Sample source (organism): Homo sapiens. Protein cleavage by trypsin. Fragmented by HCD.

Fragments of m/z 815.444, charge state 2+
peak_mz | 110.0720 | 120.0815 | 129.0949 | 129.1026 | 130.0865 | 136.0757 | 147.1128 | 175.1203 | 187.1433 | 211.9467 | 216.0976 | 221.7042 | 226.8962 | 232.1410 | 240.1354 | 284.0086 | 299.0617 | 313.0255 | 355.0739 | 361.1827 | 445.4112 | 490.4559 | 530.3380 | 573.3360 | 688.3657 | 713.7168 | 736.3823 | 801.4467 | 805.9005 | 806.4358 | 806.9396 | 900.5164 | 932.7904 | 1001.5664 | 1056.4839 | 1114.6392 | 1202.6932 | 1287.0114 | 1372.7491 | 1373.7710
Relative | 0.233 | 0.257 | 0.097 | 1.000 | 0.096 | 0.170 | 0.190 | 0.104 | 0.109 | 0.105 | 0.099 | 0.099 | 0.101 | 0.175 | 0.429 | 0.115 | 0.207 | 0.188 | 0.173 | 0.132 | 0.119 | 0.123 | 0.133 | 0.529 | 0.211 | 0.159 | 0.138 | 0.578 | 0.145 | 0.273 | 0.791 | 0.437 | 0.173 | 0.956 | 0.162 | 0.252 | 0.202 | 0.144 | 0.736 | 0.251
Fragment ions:
* 175.1203 = y1
* 232.1410 = y2
* 361.1827 = y3
* 573.3360 = y5
* 688.3657 = y6
* 801.4467 = y7
* 900.5164 = y8
* 1001.5664 = y9
* 1114.6392 = y10
* 1372.7491 = y13
* 240.1354 = b2-H2O
* 806.4358 = p-H2O++
* 806.9396 = p-NH3++
Candidates:
1. EKGNSLTVLDVLEGR, probability 0.99
PTMs: none; Theoretical neutral mass: 1628.8733 Da; Explained intensity: 53%; Protein's organism: Homo sapiens; Residues whose order the peaks leave open: E1-K2, G3-S5, V11-L12